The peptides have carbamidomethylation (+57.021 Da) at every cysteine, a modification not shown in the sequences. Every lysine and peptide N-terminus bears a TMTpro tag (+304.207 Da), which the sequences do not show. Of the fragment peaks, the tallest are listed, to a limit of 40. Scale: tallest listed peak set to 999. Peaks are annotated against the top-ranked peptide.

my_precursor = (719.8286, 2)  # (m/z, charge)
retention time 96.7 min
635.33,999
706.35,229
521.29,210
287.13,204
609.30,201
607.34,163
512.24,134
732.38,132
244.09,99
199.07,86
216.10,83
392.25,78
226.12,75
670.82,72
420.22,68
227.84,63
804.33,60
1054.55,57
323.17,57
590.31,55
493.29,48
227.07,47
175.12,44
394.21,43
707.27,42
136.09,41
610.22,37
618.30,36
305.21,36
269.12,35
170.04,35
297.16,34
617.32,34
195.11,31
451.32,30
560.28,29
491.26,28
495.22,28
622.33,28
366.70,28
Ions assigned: internal-PP at 195.11 | y2-H3PO4 at 216.10 | internal-PQ at 226.12 | internal-EN at 244.09 | y3-H3PO4 at 287.13 | internal-PQA at 297.16 | tag ion at 305.21 | internal-PPQ at 323.17 | b1 at 392.25 | internal-PPQA at 394.21 | internal-PPPQ at 420.22 | internal-PPPQA at 491.26 | a2 at 493.29 | y5-H3PO4 at 512.24 | b2 at 521.29 | a3 at 607.34 | y6-H3PO4 at 609.30 | y5 at 610.22 | b3-H2O at 617.32 | b3-NH3 at 618.30 | b3 at 635.33 | y7-H3PO4 at 706.35 | y6 at 707.27 | b4 at 732.38 | y7 at 804.33 | b7 at 1054.55
Possible sequences:
1. SENPPPQAS[+79.9663]Q (prob. 0.99)
Formula: C51[13C]7H93N14[15N]2O24P | Calculated mass: 1437.6462 Da | Precursor error: -2.5 ppm | Share of listed intensity explained: 84% | Bond coverage: 6 of 9 | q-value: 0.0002 | Source protein: LIM domain-binding protein 2 (LDB2, O43679) | Residues: 364-373 | Species: Homo sapiens | Stretches of unproven order: P6-Q7, A8-Q10

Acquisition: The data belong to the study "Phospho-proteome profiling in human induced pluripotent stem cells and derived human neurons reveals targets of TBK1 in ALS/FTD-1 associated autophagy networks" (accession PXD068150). Sample: Homo sapiens. Conditions of this sample: method: TMTpro 18-plex, Orbitrap HCD MS2. For digestion, trypsin was used. Fragmentation was carried out by HCD.